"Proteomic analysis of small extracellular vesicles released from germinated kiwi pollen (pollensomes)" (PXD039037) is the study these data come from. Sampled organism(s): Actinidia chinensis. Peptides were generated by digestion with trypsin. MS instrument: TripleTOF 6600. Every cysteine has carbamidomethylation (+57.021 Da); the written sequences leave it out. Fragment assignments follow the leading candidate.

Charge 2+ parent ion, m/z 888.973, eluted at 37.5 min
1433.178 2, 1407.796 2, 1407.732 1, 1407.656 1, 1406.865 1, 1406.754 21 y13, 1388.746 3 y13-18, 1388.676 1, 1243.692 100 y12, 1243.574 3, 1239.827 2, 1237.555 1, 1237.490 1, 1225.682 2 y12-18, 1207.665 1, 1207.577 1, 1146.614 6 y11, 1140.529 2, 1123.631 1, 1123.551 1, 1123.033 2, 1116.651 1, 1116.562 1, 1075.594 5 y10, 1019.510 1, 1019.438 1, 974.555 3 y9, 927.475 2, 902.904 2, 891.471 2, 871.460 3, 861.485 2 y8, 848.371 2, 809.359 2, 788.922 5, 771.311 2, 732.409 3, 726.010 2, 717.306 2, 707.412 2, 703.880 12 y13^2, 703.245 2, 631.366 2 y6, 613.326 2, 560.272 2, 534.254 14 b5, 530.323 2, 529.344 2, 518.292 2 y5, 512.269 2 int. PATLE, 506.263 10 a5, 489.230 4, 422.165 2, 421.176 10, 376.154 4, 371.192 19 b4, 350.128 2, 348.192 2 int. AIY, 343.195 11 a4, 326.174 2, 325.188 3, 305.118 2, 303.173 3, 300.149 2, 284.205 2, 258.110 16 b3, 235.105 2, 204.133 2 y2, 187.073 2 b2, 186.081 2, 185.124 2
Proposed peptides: {"ADAIYPATLETISNIGK": "99%"}
Elemental formula: C79H129N19O27
Calculated monoisotopic mass: 1775.9305 Da
Bond coverage: 11 of 16
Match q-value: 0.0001
Order not shown by the fragments: A1-D2, E10-T11, S13-I15, G16-K17